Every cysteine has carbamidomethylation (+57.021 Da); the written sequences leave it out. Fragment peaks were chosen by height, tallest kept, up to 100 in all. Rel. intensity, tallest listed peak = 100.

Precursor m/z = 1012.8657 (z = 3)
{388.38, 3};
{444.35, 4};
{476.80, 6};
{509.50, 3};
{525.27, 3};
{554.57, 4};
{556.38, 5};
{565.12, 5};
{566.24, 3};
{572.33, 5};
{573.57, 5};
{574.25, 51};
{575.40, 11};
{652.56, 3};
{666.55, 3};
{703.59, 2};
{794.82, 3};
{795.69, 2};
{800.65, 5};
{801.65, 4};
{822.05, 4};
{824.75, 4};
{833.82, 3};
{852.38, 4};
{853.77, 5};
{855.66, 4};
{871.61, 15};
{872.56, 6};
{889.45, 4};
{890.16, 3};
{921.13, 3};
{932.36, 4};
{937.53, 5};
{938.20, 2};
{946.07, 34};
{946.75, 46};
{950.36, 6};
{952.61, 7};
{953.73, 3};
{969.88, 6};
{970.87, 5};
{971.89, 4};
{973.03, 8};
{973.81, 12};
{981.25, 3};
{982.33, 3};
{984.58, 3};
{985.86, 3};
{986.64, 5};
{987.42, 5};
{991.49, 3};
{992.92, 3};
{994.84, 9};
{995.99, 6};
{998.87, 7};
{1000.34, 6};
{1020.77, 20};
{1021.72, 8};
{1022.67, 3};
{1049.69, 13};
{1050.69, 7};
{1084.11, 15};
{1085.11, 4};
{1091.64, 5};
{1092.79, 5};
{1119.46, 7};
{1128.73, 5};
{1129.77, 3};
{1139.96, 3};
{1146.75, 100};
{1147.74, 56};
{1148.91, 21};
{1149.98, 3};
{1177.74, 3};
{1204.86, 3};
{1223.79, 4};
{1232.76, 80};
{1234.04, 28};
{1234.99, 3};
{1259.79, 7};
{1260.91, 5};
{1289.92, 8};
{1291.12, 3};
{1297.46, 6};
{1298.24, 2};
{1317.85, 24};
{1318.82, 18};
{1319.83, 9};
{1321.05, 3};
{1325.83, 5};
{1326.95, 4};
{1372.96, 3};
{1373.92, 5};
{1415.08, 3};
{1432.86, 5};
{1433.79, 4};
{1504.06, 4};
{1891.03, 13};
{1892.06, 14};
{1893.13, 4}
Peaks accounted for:
y4 444.35
y5 572.33
y8 855.66
y9 952.61
y9²⁺ 476.80
y10 1049.69
y11 1146.75
y12 1259.79
y13 1372.96
y15²⁺ 800.65
y20²⁺ 1084.11
y21²⁺ 1119.46
y24²⁺ 1289.92
b4 388.38
b6 574.25
b9 871.61
b18 1891.03
b18²⁺ 946.07
b19²⁺ 994.84
b21²⁺ 1091.64
b25²⁺ 1297.46
y11-H2O 1128.73
b6 iso1 575.40
b9 iso1 872.56
y9 iso1 953.73
y10 iso1 1050.69
y11 iso1 1147.74
y12 iso1 1260.91
b18 iso1 1892.06
Suggested sequence: TSAQADPEAPEKPDKVLLPPPPADKPAEK (confidence 0.99)
Mods: none; Formula: C135H218N34O45; Theoretical neutral mass: 3035.5815 Da; Intensity explained: 46%; Bond coverage: 14 of 28; Species: Mus musculus; Observed mass: 3035.575 Da; Residues whose order the peaks leave open: T1-Q4, P7-E8, P10-D14, K15-V16, P22-D24, P26-K29

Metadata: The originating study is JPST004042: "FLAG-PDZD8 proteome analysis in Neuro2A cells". Species: Mus musculus. Conditions of this sample: strain: Neuro2A; material: cells; extract: anti-FLAG immunoprecipitate, SDS-PAGE separated. Proteolysis: trypsin. The peptides were measured on LTQ Orbitrap. Fragments were measured at unit resolution, so match them within 0.5 m/z.